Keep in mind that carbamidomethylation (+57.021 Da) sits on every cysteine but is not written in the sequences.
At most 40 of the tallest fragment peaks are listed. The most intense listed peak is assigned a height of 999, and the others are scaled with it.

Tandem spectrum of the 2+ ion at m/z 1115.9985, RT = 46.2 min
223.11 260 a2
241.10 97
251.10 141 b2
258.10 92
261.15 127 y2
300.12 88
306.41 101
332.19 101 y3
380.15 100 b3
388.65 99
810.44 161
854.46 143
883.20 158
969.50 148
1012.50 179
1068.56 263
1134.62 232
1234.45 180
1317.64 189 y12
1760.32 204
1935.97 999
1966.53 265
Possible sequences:
1. SYEQAGDYFTTDHAEALANK	probable, 90%
Molecular formula: C97H139N25O36
Theoretical neutral mass: 2229.9815 Da
Precursor error: +0.4 ppm
Share of listed intensity explained: 21%
Precursor neutral mass: 2229.982 Da
Residues whose order the peaks leave open: S1-Y2, Q4-Y8, F9-L17, N19-K20

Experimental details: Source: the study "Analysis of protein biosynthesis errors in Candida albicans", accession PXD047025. The sample was obtained from Candida albicans. The study develops mass spectrometry and bioinformatics pipelines to detect low-level amino acid misincorporation across the Candida albicans proteome. It compares a wild-type strain with an engineered strain that misincorporates leucine at high levels at CUG codons. Each lysate was split into 8 gel fractions, and the fractions were reinjected using exclusion lists. Glass-bead lysis, then 12% SDS-PAGE with 8 gel fractions per lane and in-gel tryptic digestion. C18 nanoLC with a 92 min gradient on a Q Exactive, DDA top-10 HCD. Reinjections used exclusion lists of the most abundant peptides. Experimental condition: strain: T0; genotype: wild type; material: cells; medium: YPD; time: exponential phase (OD 1.0-1.5). Digestion enzyme: trypsin. The mass spectrometer was Q Exactive.